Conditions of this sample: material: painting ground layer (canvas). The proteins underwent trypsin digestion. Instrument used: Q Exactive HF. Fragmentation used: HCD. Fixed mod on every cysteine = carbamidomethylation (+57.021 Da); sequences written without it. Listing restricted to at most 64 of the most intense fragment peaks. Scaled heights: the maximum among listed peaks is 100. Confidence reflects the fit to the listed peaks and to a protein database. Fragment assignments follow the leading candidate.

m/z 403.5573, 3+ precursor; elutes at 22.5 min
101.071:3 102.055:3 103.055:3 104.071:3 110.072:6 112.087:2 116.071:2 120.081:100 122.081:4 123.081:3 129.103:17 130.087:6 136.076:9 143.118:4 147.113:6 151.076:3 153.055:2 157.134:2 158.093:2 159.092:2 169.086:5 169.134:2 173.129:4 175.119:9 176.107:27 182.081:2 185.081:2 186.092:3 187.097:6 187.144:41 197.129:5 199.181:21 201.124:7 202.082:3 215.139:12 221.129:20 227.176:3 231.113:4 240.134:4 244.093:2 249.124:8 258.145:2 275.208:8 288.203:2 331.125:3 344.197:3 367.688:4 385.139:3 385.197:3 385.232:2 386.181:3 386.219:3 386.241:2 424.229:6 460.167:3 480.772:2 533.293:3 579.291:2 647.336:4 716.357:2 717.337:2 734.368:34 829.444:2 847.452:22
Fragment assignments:
y1 +K: 147.113
y2 +K: 275.208
y4 +EE: 533.293
y5 +N: 647.336
y6 +S: 734.368
y6^2+: 367.688
y7 +I: 847.452
y7^2+: 424.229
y8^2+ +I: 480.772
b2 +FT: 249.124
y1-H2O: 129.103
y1-NH3: 130.087
y3-H2O: 386.241
y4-H2O^2+: 258.145
y6-H2O: 716.357
y6-NH3: 717.337
y7-H2O: 829.444
b2-H2O: 231.113
b3-H2O: 344.197
a2: 221.129
IS-CO internal: 173.129
TI-CO internal: 187.144
TI-H2O internal: 197.129
II-CO internal: 199.181
IS internal: 201.124
SN internal: 202.082
TI internal: 215.139
II internal: 227.176
NE internal: 244.093
SNE internal: 331.125
SNEE internal: 460.167
immonium E: 102.055
immonium F: 120.081
Rank 1: FTIISNEEKK (0.99)
Modified residues: none
Chemical formula: C54H89N13O18
Calculated monoisotopic mass: 1207.6449 Da
Error: +4.3 ppm
Share of listed intensity explained: 75%
Protein match: Alcohol dehydrogenase 4 (ADH4, P10127)
Observed mass: 1207.650 Da
Order taken from the database: F1-T2